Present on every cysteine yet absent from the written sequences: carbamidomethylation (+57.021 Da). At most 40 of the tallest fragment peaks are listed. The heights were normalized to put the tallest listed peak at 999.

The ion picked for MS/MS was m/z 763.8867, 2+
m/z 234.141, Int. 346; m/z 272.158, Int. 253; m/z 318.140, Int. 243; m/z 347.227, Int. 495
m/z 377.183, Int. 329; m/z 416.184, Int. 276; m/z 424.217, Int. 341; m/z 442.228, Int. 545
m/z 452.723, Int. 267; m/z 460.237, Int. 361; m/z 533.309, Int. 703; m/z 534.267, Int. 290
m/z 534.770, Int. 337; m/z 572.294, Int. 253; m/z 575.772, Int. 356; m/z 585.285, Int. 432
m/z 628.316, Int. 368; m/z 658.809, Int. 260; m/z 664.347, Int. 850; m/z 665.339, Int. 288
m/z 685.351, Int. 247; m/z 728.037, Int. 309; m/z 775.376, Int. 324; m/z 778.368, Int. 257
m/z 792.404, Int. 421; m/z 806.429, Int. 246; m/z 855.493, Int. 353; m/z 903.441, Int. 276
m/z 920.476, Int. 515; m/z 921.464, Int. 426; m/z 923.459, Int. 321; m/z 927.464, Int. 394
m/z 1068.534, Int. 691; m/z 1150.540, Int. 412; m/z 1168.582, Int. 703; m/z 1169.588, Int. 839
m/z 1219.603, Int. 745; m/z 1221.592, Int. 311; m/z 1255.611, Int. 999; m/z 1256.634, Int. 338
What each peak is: y_2 +SK 234.14, y_3 +I 347.23, y_4 +W 533.31, y_5 +M 664.35, y_6 +Q 792.40, y_7 +Q 920.48, y_8²⁺ +F 534.27, y_9 +T 1168.58, y_10 +S 1255.61, y_10²⁺ 628.32, b_3 +ASL 272.16, b_5 +ST 460.24, y_6-NH3 775.38, y_7-NH3 903.44, b_5-H2O 442.23, internal TFQ 377.18, y_8²⁺ M+1 534.77, y_9 M+1 1169.59
Leading candidate: ASLSTFQQMWISK
Match confidence: secure
Modifications: none
Molecular formula: C69H107N17O20S
Calculated mass: 1525.7599 Da
Precursor error: -0.7 ppm
Matched intensity: 54%
Bond coverage: 9 of 12
Observed mass: 1525.759 Da
Cleavage: one end was not made by the enzyme
Residues whose order the peaks leave open: A1-L3, S12-K13

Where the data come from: The biological material was derived from Homo sapiens. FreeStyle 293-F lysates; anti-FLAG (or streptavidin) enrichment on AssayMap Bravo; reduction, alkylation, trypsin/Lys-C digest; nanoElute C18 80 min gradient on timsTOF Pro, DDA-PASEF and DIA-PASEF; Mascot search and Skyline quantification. Recorded for this sample: strain: FreeStyle 293-F; material: cells; treatment: glucagon (1-29); dose: 1 µM; time: 10 min. The enzyme used for digestion was trypsin.